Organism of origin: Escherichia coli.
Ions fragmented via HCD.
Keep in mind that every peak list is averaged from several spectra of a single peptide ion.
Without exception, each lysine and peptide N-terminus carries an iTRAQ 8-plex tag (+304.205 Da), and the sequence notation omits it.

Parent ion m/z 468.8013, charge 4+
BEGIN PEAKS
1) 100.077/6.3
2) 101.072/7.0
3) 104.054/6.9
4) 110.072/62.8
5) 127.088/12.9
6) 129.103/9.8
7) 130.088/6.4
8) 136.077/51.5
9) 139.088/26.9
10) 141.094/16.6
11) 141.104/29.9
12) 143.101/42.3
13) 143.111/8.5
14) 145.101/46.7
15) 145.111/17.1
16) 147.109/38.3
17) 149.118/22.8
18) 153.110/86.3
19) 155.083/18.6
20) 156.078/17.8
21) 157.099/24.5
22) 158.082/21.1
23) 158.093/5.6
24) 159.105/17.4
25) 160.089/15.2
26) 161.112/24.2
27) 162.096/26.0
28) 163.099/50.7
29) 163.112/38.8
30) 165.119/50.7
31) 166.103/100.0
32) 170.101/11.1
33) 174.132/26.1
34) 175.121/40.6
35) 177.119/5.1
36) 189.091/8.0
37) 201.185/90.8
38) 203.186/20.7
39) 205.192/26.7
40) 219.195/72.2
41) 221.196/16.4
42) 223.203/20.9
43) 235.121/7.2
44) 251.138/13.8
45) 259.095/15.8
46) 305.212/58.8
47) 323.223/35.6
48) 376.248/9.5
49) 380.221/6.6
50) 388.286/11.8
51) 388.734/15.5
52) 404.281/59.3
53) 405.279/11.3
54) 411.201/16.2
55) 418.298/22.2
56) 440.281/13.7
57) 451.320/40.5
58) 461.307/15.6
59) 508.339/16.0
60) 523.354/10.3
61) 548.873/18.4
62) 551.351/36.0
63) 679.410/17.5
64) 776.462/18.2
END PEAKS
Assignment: VFIKPGNGK
Reliability: fairly confident
Runners-up: nothing close
Modified residues: only the fixed ones
Elemental formula: C66[13C]21H146N21[15N]3O20
Intensity explained: 18%
Backbone bonds with an ion: 6 of 8
Protein match: Small ribosomal subunit protein uS9 (rpsI, P0A7X3)
Position in protein: 19-27
Taxon: Escherichia coli
Residues whose order the peaks leave open: I3-K4, G6-N7
Identified fragments:
BEGIN PEAKS
1) 100.077/6.3 = ?
2) 101.072/7.0 = ?
3) 104.054/6.9 = ?
4) 110.072/62.8 = ?
5) 127.088/12.9 = ?
6) 129.103/9.8 = ?
7) 130.088/6.4 = ?
8) 136.077/51.5 = ?
9) 139.088/26.9 = ?
10) 141.094/16.6 = ?
11) 141.104/29.9 = ?
12) 143.101/42.3 = ?
13) 143.111/8.5 = ?
14) 145.101/46.7 = ?
15) 145.111/17.1 = ?
16) 147.109/38.3 = ?
17) 149.118/22.8 = ?
18) 153.110/86.3 = ?
19) 155.083/18.6 = ?
20) 156.078/17.8 = ?
21) 157.099/24.5 = ?
22) 158.082/21.1 = ?
23) 158.093/5.6 = ?
24) 159.105/17.4 = ?
25) 160.089/15.2 = ?
26) 161.112/24.2 = ?
27) 162.096/26.0 = ?
28) 163.099/50.7 = ?
29) 163.112/38.8 = ?
30) 165.119/50.7 = ?
31) 166.103/100.0 = ?
32) 170.101/11.1 = ?
33) 174.132/26.1 = ?
34) 175.121/40.6 = ?
35) 177.119/5.1 = ?
36) 189.091/8.0 = ?
37) 201.185/90.8 = ?
38) 203.186/20.7 = ?
39) 205.192/26.7 = ?
40) 219.195/72.2 = ?
41) 221.196/16.4 = ?
42) 223.203/20.9 = ?
43) 235.121/7.2 = ?
44) 251.138/13.8 = ?
45) 259.095/15.8 = ?
46) 305.212/58.8 = intact tag
47) 323.223/35.6 = ?
48) 376.248/9.5 = ?
49) 380.221/6.6 = y5-NH3++
50) 388.286/11.8 = ?
51) 388.734/15.5 = y5++
52) 404.281/59.3 = b1+
53) 405.279/11.3 = b1+ isotope
54) 411.201/16.2 = ?
55) 418.298/22.2 = ?
56) 440.281/13.7 = ?
57) 451.320/40.5 = y1+
58) 461.307/15.6 = ?
59) 508.339/16.0 = y2+
60) 523.354/10.3 = a2+
61) 548.873/18.4 = b4++
62) 551.351/36.0 = b2+
63) 679.410/17.5 = y4+
64) 776.462/18.2 = y5+
END PEAKS